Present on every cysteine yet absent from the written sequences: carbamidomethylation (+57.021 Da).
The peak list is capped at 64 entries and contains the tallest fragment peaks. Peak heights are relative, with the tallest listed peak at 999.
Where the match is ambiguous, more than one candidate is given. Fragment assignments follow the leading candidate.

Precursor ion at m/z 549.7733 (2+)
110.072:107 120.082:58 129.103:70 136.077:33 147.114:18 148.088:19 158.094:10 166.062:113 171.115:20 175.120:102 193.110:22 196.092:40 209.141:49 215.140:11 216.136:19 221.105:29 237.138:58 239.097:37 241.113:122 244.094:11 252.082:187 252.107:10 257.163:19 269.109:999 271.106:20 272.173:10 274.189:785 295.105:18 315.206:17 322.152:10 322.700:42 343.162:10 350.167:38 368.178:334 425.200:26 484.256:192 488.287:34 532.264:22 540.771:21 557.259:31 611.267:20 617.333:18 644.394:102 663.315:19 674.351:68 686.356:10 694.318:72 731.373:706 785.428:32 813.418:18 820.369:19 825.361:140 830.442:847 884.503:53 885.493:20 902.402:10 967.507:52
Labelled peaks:
  175.12 y1+ +R
  274.19 y2+ +V
  488.29 y4+ +VD
  617.33 y5+ +E
  674.35 y6+ +G
  731.37 y7+ +G
  830.44 y8+ +V
  967.51 y9+ +H
  484.26 y9++
  269.11 b2+ +MH
  368.18 b3+ +V
  425.20 b4+ +G
  611.27 b6+ +GE
  825.36 b8+ +VD
  158.09 y1-NH3+
  257.16 y2-NH3+
  813.42 y8-NH3+
  350.17 b3-H2O+
  241.11 a2+
  540.77 precursor-H2O++
  209.14 internal HV-CO
  237.14 internal HV
  244.09 internal GGE
  343.16 internal VGGE
  110.07 imm(H)
First choice: MHVGGEVDVR (0.99)
Modified residues: none | Theoretical neutral mass: 1097.5288 Da | Precursor error: +3.0 ppm | Cleavages seen: 8 of 9 | Protein: Protein farnesyltransferase subunit beta (FNTB, P49356) | Position in protein: 193-202 | Taxon: Homo sapiens | Order not shown by the fragments: V7-D8

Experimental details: Organism: Homo sapiens. Fragmentation mode: HCD.